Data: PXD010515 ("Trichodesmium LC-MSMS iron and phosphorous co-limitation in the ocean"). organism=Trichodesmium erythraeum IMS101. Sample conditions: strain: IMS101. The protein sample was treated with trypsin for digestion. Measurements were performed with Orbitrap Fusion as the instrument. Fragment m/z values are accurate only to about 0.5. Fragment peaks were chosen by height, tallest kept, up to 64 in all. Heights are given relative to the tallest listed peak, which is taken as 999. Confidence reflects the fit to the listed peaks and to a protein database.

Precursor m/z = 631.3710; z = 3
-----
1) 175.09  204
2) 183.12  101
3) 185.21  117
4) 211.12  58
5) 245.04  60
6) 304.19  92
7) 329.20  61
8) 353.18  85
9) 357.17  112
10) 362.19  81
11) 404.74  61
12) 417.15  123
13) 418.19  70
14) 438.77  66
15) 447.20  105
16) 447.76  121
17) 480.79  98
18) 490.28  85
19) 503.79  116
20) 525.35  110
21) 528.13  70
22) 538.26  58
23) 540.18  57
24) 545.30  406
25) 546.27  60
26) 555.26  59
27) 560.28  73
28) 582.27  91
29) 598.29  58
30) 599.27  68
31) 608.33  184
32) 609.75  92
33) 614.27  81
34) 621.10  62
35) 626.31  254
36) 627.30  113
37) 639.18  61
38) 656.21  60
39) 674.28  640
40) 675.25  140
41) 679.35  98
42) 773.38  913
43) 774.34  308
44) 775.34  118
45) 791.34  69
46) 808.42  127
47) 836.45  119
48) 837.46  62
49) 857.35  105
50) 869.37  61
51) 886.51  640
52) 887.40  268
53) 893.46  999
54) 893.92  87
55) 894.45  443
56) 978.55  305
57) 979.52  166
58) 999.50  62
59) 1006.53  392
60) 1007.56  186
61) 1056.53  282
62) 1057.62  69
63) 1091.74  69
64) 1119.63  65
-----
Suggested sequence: TARPVTPLGILVEQLER
Est. probability: 0.99
Chemical formula: C84H146N24O25; Monoisotopic mass: 1891.0891 Da; Bond coverage: 13 of 16; From protein: Caffeoyl-CoA O-methyltransferase (Tery_2976, Q110E0); Precursor neutral mass: 1891.091 Da; Specificity: one end was not made by the enzyme; Order not fixed by the main ion series: T1-R3, P4-V5
Identified fragments:
-----
1) 175.09  204 = y1
2) 183.12  101 = none
3) 185.21  117 = none
4) 211.12  58 = none
5) 245.04  60 = none
6) 304.19  92 = y2
7) 329.20  61 = b3
8) 353.18  85 = none
9) 357.17  112 = none
10) 362.19  81 = b7^2
11) 404.74  61 = none
12) 417.15  123 = y3
13) 418.19  70 = none
14) 438.77  66 = none
15) 447.20  105 = none
16) 447.76  121 = b9^2
17) 480.79  98 = none
18) 490.28  85 = none
19) 503.79  116 = b10^2
20) 525.35  110 = b5
21) 528.13  70 = none
22) 538.26  58 = none
23) 540.18  57 = none
24) 545.30  406 = y4
25) 546.27  60 = y4 13C
26) 555.26  59 = none
27) 560.28  73 = b11^2
28) 582.27  91 = none
29) 598.29  58 = none
30) 599.27  68 = none
31) 608.33  184 = b6-H2O
32) 609.75  92 = b12^2
33) 614.27  81 = none
34) 621.10  62 = none
35) 626.31  254 = b6
36) 627.30  113 = b6 13C
37) 639.18  61 = none
38) 656.21  60 = y5-H2O
39) 674.28  640 = y5
40) 675.25  140 = y5 13C
41) 679.35  98 = none
42) 773.38  913 = y6
43) 774.34  308 = y6 13C
44) 775.34  118 = none
45) 791.34  69 = none
46) 808.42  127 = none
47) 836.45  119 = b8
48) 837.46  62 = b8 13C
49) 857.35  105 = none
50) 869.37  61 = y7-NH3
51) 886.51  640 = y7
52) 887.40  268 = y7 13C
53) 893.46  999 = b9
54) 893.92  87 = none
55) 894.45  443 = none
56) 978.55  305 = none
57) 979.52  166 = none
58) 999.50  62 = y8
59) 1006.53  392 = b10
60) 1007.56  186 = b10 13C
61) 1056.53  282 = y9
62) 1057.62  69 = y9 13C
63) 1091.74  69 = none
64) 1119.63  65 = b11
-----